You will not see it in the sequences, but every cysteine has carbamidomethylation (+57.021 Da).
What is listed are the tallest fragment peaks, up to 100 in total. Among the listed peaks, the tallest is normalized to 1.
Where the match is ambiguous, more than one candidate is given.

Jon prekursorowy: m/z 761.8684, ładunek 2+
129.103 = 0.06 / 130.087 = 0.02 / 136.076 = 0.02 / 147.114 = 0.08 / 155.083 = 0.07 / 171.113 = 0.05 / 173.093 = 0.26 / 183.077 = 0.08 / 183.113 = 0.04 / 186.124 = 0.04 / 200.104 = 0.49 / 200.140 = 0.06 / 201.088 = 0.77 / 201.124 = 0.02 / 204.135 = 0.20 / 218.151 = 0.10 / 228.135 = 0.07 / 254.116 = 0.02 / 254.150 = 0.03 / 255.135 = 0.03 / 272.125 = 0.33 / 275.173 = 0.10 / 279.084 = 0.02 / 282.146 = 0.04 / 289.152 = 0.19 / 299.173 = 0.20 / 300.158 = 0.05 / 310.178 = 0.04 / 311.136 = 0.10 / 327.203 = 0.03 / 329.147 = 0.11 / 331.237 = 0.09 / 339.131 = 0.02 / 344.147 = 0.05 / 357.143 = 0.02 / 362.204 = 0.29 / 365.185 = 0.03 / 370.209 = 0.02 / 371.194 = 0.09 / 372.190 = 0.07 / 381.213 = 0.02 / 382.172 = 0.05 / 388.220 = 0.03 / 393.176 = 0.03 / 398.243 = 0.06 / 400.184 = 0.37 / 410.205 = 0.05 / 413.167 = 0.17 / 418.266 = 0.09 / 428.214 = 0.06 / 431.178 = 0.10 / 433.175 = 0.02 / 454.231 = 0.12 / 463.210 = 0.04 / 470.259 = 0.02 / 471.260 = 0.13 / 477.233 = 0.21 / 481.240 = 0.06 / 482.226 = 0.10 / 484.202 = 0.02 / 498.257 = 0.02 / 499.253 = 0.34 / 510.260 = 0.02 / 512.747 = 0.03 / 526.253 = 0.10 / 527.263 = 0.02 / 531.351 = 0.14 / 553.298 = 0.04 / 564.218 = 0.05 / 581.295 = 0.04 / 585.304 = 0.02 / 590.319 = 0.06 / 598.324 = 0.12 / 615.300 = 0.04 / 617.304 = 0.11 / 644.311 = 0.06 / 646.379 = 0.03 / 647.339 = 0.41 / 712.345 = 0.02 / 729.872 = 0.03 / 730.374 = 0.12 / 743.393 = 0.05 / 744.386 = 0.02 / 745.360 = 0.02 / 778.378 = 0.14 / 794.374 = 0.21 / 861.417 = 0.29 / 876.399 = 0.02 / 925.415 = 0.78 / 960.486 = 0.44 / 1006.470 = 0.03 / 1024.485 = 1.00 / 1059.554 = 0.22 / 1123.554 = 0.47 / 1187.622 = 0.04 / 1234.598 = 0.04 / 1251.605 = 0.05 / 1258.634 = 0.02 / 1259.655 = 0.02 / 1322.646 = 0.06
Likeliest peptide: AEAQVVM(+15.99)MGLDSAGK (0.80); or AEAQVVMM(+15.99)GLDSAGK (0.20)
Source protein: ADP-ribosylation factor-like protein 11 (ARL11, Q969Q4)
Position in protein: 11-25
Assignments for the first candidate:
ion	m/z
y(1)-H2O	129.103
y(1)-NH3	130.087
y(1)	147.114
int. GL	171.113
a(2)	173.093
b(2)-H2O	183.077
y(2)-H2O	186.124
int. AQ	200.104
int. QV-CO	200.140
b(2)	201.088
y(2)	204.135
int. QV	228.135
b(3)-H2O	254.116
b(3)	272.125
y(3)	275.173
int. M(+15.99)M	279.084
int. AQV	299.173
int. EAQ-H2O	311.136
int. QVV	327.203
int. EAQ	329.147
y(4)	362.204
a(4)	372.190
b(4)-H2O	382.172
int. AQVV	398.243
b(4)	400.184
int. EAQV	428.214
y(9) 2+	463.210
a(5)	471.260
y(5)	477.233
b(5)-H2O	481.240
b(5)-NH3	482.226
b(5)	499.253
y(10) 2+	512.747
b(6)-NH3	581.295
y(6)	590.319
b(6)	598.324
y(12)-H2O 2+	617.304
y(7)	647.339
parent-CH4SO 2+	729.872
b(7)	745.360
y(8)	778.378
y(9)-CH4SO	861.417
b(8)	876.399
y(9)	925.415
y(10)-CH4SO	960.486
y(10)-H2O	1006.470
y(10)	1024.485
y(11)-CH4SO	1059.554
y(11)	1123.554
y(12)-CH4SO	1187.622
y(12)-NH3	1234.598
y(12)	1251.605
y(13)	1322.646

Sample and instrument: The sample analysed here came from Homo sapiens. Proteins were digested with trypsin. The spectra were recorded with HCD fragmentation.